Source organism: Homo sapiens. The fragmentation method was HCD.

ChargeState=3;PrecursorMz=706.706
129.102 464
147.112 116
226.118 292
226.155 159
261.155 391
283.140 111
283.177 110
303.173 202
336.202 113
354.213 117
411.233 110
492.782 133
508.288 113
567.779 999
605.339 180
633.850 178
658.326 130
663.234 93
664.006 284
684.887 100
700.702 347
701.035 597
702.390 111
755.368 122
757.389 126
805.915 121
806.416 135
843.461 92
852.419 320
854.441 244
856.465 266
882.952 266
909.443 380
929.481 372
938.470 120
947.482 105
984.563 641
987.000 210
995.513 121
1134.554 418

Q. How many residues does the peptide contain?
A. It has 21 residues.

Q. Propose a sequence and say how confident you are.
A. KPQGPPPPGKPQGPPPQGDNK (prob. 99%)

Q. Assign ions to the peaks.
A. y1-H2O at 129.102, y1 at 147.112, internal PQ at 226.118, b2 at 226.155, y2 at 261.155, internal PQG at 283.140, internal PGK at 283.177, b6²⁺ at 303.173, b3-H2O at 336.202, b3 at 354.213, b4 at 411.233, b10²⁺ at 492.782, b5 at 508.288, y11²⁺ at 567.779, b6 at 605.339, b13²⁺ at 633.850, y20³⁺ at 664.006, precursor-H2O³⁺ at 700.702, precursor-NH3³⁺ at 701.035, b7 at 702.390, y7 at 755.368, y15²⁺ at 757.389, y16²⁺ at 805.915, y16²⁺ iso1 at 806.416, b17²⁺ at 843.461, y8 at 852.419, y17²⁺ at 854.441, b9 at 856.465, y18²⁺ at 882.952, y9 at 909.443, b19²⁺ at 929.481, y19-NH3²⁺ at 938.470, b10 at 984.563, y20-NH3²⁺ at 987.000, y20²⁺ at 995.513, y11 at 1134.554